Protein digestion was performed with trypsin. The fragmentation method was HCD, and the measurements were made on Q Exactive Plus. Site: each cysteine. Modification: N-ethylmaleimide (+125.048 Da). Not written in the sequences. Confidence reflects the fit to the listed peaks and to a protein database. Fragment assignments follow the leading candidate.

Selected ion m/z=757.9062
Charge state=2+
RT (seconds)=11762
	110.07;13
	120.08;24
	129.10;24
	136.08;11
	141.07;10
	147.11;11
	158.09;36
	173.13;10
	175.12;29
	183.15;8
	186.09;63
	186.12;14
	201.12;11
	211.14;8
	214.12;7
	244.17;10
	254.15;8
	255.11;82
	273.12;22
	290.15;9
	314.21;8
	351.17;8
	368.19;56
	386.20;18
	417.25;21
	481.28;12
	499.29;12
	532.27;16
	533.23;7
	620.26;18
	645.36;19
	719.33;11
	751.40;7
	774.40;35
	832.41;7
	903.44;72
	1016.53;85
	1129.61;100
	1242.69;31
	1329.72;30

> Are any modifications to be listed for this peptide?
No modification to report.

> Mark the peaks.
{"y1 +R": 175.12, "y3 +LE": 417.25, "y4 +D": 532.27, "y5 +L": 645.36, "y6 +E": 774.40, "y7 +E": 903.44, "y8 +L": 1016.53, "y9 +L": 1129.61, "y10 +I": 1242.69, "y11 +S": 1329.72, "b2 +NA": 186.09, "b3 +S": 273.12, "b4 +I": 386.20, "b5 +L": 499.29, "b3-H2O": 255.11, "b4-H2O": 368.19, "b5-H2O": 481.28, "a2": 158.09, "int. SI-CO": 173.13, "int. SI": 201.12, "int. SIL": 314.21}

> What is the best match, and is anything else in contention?
NASILLEELDLER [0.99]

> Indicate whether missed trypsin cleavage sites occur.
Missed cleavages: none.

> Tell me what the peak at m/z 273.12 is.
The peak at m/z 273.12 is the ion b3, which here means the first 3 residues (NAS), charge 1+.

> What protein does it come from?
Ankyrin repeat and KH domain-containing protein mask (mask, Q9VCA8), residues 2685 to 2697; the same sequence is also encoded elsewhere (other genes: 1).